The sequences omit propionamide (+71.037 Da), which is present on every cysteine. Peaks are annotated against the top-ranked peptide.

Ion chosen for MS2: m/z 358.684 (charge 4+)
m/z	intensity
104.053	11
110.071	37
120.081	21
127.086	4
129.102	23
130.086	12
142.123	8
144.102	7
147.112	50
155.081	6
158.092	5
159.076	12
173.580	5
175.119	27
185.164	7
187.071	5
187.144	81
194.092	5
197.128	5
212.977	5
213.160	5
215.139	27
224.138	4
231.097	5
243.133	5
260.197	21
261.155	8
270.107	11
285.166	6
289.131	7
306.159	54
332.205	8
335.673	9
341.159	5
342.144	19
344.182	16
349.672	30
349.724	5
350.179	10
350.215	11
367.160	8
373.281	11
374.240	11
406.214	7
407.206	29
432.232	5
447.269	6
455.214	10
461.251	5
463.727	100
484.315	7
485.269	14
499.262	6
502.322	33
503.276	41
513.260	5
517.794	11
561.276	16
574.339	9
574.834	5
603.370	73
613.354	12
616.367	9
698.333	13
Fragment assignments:
| m/z | ion |
|---|---|
| 104.053 | imm(M) |
| 110.071 | imm(H) |
| 120.081 | imm(F) |
| 158.092 | y1-NH3 |
| 175.119 | y1 |
| 285.166 | b2 |
| 289.131 | y2-NH3 |
| 306.159 | y2 |
| 341.159 | b5-NH3²⁺ |
| 349.672 | b5²⁺ |
| 406.214 | b6²⁺ |
| 407.206 | y3 |
| 432.232 | b3 |
| 455.214 | b7-NH3²⁺ |
| 463.727 | b7²⁺ |
| 513.260 | b8²⁺ |
| 561.276 | b4 |
| 698.333 | b5 |
Possible sequences:
#1 RQFEHLDVTMR - confident, 99%
Molecular formula: C61H98N20O18S; Intensity explained: 37%; Bonds covered: 9 of 10; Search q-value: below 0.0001; From protein: Formimidoyltransferase-cyclodeaminase (FTCD, A0A3Q1MBB6); Protein positions: 466-476; Measured neutral mass: 1430.707 Da; Stretches of unproven order: R1-Q2
Probably co-isolated: TIELGGK (2+, m/z 359.21): y1 147.112, b2 215.139, y3 261.155, b3 344.182, y4 374.240, y6 616.367

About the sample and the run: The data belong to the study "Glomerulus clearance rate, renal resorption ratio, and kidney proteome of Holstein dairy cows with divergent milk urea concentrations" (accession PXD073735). The biological material was derived from Bos taurus. The sample: strain: German Holstein; material: kidney cortex and medulla; medium: total mixed ration, 15% crude protein. Digestion enzyme: trypsin. The experiment used Q Exactive HF as its mass spectrometer.